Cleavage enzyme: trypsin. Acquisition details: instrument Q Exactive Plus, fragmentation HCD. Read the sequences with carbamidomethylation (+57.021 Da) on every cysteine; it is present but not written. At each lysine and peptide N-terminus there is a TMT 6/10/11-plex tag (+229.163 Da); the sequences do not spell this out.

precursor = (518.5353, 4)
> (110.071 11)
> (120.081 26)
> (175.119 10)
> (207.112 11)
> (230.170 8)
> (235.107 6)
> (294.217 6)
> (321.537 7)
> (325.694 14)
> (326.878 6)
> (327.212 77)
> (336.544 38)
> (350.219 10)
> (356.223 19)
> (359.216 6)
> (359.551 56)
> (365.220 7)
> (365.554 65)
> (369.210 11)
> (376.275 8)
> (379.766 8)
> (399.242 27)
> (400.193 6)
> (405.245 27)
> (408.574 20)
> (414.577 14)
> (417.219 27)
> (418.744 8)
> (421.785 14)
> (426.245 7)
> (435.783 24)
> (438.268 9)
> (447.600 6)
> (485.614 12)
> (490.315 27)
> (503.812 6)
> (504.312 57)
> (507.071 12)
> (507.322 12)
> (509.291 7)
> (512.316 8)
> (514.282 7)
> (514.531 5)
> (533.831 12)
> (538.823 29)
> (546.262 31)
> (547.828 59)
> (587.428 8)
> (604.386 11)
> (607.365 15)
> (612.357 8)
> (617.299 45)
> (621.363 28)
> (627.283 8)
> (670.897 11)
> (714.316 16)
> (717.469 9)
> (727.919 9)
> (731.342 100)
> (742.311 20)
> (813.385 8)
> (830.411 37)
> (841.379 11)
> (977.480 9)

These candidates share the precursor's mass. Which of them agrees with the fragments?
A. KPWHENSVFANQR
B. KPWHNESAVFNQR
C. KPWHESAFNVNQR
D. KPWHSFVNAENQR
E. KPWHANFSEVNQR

The peptide is KPWHSFVNAENQR (D). Compare the matched b and y ions: 7 for A, 7 for B, 9 for C, 21 for D and 7 for E.

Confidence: firm
Peak assignments:
mz,ion
110.07,H immonium
120.08,F immonium
175.12,y1
207.11,int(SF-CO)
230.17,tag ion
235.11,int(SF)
294.22,b1++
336.54,b4+++
365.55,b5+++
400.19,y3-NH3
414.58,b6+++
417.22,y3
435.78,b3++
447.60,b7+++
485.61,b8+++
504.31,b4++
509.29,b9+++
514.28,precursor-NH3++++
514.53,precursor-NH3++++ M+1
538.82,b5-H2O++
546.26,y4
547.83,b5++
587.43,b1
612.36,b6-H2O++
617.30,y5
621.36,b6++
670.90,b7++
714.32,y6-NH3
727.92,b8++
731.34,y6
813.39,y7-NH3
830.41,y7
977.48,y8